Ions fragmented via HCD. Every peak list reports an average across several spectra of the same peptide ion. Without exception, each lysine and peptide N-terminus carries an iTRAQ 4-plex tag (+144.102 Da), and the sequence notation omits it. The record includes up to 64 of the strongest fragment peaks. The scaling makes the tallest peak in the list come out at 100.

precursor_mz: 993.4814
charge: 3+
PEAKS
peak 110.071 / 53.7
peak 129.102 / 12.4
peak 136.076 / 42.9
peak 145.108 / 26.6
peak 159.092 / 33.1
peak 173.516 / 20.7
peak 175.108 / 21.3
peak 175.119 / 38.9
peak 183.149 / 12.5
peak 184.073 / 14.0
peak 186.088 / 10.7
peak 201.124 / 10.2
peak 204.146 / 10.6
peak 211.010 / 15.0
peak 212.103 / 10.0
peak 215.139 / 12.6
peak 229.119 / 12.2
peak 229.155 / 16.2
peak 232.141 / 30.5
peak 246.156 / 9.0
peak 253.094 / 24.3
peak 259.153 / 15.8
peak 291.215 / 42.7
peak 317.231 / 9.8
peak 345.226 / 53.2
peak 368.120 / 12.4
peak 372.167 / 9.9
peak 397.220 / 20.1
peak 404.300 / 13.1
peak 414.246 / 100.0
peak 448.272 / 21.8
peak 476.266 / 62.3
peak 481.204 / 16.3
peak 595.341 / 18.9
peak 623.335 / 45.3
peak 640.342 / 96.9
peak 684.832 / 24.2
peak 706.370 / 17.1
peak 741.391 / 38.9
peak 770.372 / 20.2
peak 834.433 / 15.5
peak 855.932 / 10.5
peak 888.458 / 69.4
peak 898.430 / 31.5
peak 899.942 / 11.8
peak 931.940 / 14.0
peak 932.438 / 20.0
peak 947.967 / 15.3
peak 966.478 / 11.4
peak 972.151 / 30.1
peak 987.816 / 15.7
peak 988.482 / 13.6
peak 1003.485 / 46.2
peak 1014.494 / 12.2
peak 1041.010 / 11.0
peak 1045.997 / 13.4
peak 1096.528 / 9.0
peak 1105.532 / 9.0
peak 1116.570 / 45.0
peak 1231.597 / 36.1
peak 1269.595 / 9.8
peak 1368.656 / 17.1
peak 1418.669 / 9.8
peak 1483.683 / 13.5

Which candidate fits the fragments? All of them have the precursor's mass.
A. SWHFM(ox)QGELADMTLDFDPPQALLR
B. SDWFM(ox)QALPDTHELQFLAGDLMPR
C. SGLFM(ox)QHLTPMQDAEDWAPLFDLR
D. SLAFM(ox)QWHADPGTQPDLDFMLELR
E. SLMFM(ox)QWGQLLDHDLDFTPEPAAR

E; SLMFM(ox)QWGQLLDHDLDFTPEPAAR. The number of matched b and y ions is 2 for A, 2 for B, 2 for C, 3 for D and 24 for E.

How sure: secure, 99%
Fragment assignments: 110.071 -> imm H, 145.108 -> cleaved tag, 159.092 -> imm W, 175.119 -> y1, 186.088 -> int. GQ, 201.124 -> int. LD-CO, 204.146 -> a1, 229.119 -> int. LD, 232.141 -> b1, 246.156 -> y2, 253.094 -> int. DH, 317.231 -> a2, 345.226 -> b2, 368.120 -> int. DHD, 372.167 -> int. QWG, 397.220 -> y4-NH3, 414.246 -> y4, 448.272 -> a3, 476.266 -> b3, 481.204 -> int. LDHD, 595.341 -> a4, 623.335 -> b4, 640.342 -> y6, 684.832 -> y12 2+, 706.370 -> b5-CH4SO, 741.391 -> y7, 770.372 -> b5, 834.433 -> b6-CH4SO, 888.458 -> y8, 898.430 -> b6, 931.940 -> b14 2+, 932.438 -> b14 2+ iso1, 947.967 -> y17 2+, 972.151 -> parent-CH4SO 3+, 987.816 -> parent-NH3 3+, 988.482 -> b15 2+, 1003.485 -> y9, 1041.010 -> y18 2+, 1045.997 -> b16 2+, 1096.528 -> y19-NH3 2+, 1116.570 -> y10, 1231.597 -> y11, 1269.595 -> b9, 1368.656 -> y12, 1483.683 -> y13